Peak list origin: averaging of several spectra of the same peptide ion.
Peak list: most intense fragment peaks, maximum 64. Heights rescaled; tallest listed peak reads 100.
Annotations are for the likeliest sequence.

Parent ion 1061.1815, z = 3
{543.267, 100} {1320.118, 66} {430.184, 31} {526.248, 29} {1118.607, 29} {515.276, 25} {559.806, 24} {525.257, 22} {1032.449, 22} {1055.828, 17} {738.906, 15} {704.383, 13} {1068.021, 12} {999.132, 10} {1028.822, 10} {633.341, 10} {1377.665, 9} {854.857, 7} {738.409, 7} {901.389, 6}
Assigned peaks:
ion	m/z
b4+	430.184
a5+	515.276
b5-H2O+	525.257
b5-NH3+	526.248
b5+	543.267
y11++	559.806
y12++	633.341
y7+	704.383
y14++	738.409
y27+++	999.132
b18++	1032.449
y11+	1118.607
y24++	1320.118
Peptide: SVDQLPMNYGDAHYDPLFPLGFGLTTQGK (60%)

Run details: Species sampled: Zea mays. Acquired with CID fragmentation.